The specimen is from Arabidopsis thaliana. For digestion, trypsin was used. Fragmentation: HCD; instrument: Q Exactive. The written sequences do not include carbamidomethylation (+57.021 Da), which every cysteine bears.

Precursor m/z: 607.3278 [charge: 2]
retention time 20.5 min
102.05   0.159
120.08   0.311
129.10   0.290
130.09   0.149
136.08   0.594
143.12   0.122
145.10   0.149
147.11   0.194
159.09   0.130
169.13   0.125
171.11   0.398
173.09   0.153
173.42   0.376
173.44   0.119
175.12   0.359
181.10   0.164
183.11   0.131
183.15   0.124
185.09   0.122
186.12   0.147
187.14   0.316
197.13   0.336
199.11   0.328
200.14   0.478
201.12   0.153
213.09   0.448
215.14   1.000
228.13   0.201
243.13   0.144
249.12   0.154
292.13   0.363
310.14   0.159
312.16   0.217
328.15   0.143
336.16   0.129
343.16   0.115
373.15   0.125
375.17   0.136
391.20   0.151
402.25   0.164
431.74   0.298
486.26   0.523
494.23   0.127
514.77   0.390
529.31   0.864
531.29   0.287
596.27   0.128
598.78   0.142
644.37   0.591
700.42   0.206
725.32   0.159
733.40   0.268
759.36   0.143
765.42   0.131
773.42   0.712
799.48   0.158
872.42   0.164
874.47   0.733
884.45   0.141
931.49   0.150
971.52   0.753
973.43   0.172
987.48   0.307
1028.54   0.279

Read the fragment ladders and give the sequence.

The uncharged mass of the precursor at m/z 607.3278 (2+) is 1212.641 Da.

Start at 19.018 (water plus a proton) and follow the y series from the C-terminus:
y1 175.12: +156.10 = R
y3 402.25: +227.13 = tentatively A + R, or L/I + N, or Q + V, order unknown
y4 531.29: +129.04 = E
y5 644.37: +113.08 = L/I
y6 773.42: +129.05 = E
y7 874.47: +101.05 = T
y8 971.52: +97.05 = P
From the last y ion up to MH+: 242.13 = tentatively E + L/I, or K + N, order unknown

Sequence with mass gaps: [242.13 Da]PTELE[227.13 Da]R. L stands for leucine or isoleucine, which have the same mass.

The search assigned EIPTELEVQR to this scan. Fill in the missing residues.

EI weighs 242.127, for the gap of 242.13.
VQ weighs 227.127, for the gap of 227.13.
Peptide mass: 1212.635 Da (calculated).

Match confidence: 99%
Annotation:
175.12  y1
402.25  y3
531.29  y4
644.37  y5
773.42  y6
874.47  y7
971.52  y8
486.26  y8^2+
243.13  b2
102.05  a1
215.14  a2
310.14  internal PTE-H2O
328.15  internal PTE